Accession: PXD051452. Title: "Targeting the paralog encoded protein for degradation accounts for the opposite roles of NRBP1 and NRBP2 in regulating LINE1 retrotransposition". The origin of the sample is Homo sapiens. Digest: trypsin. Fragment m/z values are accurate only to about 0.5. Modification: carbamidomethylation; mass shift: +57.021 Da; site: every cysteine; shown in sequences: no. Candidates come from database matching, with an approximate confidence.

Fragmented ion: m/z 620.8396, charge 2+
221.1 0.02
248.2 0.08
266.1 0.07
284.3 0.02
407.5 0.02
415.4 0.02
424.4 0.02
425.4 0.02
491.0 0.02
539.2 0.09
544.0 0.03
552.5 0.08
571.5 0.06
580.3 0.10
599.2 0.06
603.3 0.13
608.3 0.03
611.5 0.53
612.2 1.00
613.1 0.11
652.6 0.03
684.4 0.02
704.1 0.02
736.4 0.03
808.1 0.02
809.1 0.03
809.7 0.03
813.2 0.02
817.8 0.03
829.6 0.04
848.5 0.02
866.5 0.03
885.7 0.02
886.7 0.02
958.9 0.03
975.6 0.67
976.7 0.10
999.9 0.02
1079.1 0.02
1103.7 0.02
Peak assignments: 424.4: y3 +M(diox)NK; 539.2: y4 +D; 975.6: y8; 1103.7: y9 +K; 552.5: y9(2+); 266.1: b2 +HK; 817.8: b7; 248.2: b2-18; 571.5: b5-18; 684.4: b6-18; 612.2: prec-18(2+); 976.7: y8 13C
Assignment: HKPLLIDM(diox)NK
Confidence in the match: 90%
Competing matches: nothing close
Modified residues: dioxidation on M8 | Formula: C54H93N15O16S | Monoisotopic mass: 1239.6645 Da | Matched intensity: 60% | Bonds covered: 4 of 9 | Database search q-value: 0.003 | Protein's organism: Homo sapiens | Measured neutral mass: 1239.665 Da | Order taken from the database: P3-I6, M8-K10